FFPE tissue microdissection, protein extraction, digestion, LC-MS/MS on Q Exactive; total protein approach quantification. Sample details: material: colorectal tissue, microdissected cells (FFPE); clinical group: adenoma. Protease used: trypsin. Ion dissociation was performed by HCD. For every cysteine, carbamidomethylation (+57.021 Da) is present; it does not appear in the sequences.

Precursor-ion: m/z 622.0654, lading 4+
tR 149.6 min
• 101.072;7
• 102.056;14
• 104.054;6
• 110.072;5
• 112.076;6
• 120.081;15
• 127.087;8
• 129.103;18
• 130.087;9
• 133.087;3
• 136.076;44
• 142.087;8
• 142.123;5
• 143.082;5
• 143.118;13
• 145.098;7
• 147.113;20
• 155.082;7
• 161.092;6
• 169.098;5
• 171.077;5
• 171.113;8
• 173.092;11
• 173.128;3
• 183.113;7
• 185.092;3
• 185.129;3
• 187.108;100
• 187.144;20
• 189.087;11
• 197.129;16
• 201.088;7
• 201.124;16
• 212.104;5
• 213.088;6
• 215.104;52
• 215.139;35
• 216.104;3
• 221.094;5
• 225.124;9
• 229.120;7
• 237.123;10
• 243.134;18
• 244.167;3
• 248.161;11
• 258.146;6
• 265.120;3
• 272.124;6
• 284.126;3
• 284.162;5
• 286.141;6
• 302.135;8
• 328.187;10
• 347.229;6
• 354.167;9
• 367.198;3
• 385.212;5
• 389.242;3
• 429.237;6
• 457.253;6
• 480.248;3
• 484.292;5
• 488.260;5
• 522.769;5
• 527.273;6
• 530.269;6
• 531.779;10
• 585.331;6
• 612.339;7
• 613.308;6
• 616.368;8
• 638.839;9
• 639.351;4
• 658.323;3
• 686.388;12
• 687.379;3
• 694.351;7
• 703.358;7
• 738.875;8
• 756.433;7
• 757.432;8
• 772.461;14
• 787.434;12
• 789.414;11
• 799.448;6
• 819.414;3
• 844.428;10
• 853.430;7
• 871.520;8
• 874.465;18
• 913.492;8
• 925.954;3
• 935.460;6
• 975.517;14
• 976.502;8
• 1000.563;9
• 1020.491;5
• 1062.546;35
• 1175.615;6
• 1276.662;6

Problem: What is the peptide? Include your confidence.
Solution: DVLTSTYGATAETLSTSTTTHVTK 99%

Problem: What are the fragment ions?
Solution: 102.056 = immonium E, 110.072 = immonium H, 129.103 = y1-H2O, 130.087 = y1-NH3, 136.076 = immonium Y, 145.098 = internal AT-CO, 147.113 = y1, 155.082 = internal AT-H2O, 161.092 = internal TS-CO, 171.077 = internal TS-H2O, 173.092 = internal AT, 173.128 = internal LS-CO, 183.113 = internal LS-H2O, 187.108 = a2, 187.144 = internal LT-CO, 189.087 = internal TS, 197.129 = internal LT-H2O, 201.088 = internal AE, 201.124 = internal LS, 215.104 = b2, 215.139 = internal LT, 221.094 = internal YG, 237.123 = internal TY-CO, 248.161 = y2, 265.120 = internal TY, 284.126 = internal TAE-H2O, 284.162 = y5-H2O^2, 302.135 = internal TAE, 328.187 = b3, 347.229 = y3, 385.212 = y7-H2O^2, 429.237 = b4, 484.292 = y4, 488.260 = y9^2, 522.769 = y10-H2O^2, 531.779 = y10^2, 585.331 = y5, 638.839 = y12^2, 686.388 = y6, 694.351 = y13-H2O^2, 703.358 = y13^2, 738.875 = y14^2, 787.434 = y7, 789.414 = y15^2, 844.428 = y17-H2O^2, 853.430 = y17^2, 874.465 = y8, 925.954 = y18-H2O^2, 975.517 = y9, 976.502 = y19-H2O^2, 1020.491 = y20-NH3^2, 1062.546 = y10, 1175.615 = y11, 1276.662 = y12

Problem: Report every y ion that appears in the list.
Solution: y1, y2, y3, y4, y5, y6, y7, y8, y9, y10, y11, y12, y13, y14, y15 and y17.

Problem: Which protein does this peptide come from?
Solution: Band 4.1-like protein 1 (EPB41L1, Q9H4G0), residues 790 to 813.

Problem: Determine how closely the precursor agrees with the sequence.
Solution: Since the calculated m/z is 622.0631, the error works out to +3.8 ppm.